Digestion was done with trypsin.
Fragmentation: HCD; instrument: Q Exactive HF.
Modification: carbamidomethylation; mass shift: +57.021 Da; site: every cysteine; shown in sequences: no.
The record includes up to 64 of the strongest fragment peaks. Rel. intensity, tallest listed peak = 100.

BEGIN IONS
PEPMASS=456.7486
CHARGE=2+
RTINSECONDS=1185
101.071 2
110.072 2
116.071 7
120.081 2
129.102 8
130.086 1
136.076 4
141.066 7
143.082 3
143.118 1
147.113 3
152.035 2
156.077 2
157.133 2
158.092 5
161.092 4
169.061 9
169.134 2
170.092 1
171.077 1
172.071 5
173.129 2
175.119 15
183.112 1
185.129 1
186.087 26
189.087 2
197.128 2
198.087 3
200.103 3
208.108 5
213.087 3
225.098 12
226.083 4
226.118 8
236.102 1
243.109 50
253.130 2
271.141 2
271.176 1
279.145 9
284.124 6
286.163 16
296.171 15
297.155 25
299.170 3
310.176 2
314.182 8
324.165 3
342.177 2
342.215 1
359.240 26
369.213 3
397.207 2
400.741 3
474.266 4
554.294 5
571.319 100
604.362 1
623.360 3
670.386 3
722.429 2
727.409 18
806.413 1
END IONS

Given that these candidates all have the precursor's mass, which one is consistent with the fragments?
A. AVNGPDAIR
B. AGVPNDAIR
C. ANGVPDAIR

C
Match counts for b and y ions: 6 for A, 3 for B and 10 for C.

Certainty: confident
Explained peaks: y5 (571.319) | b3 (243.109) | b2 (186.087) | y3 (359.240) | y7 (727.409) | y5(2+) (286.163) | y1 (175.119) | b3-18 (225.098) | b2-17 (169.061) | a4 (314.182) | int PDA (284.124) | int NG (172.071) | y5-17 (554.294) | a2 (158.092) | b3-17 (226.083) | y4 (474.266) | b4-18 (324.165) | y6 (670.386) | int PD (213.087) | b4 (342.177) | int NGV (271.141) | int PDAI (397.207) | int AI-28 (157.133) | int VP-28 (169.134) | int VP (197.128) | y3-17 (342.215) | y2-17 (271.176) | int AI (185.129)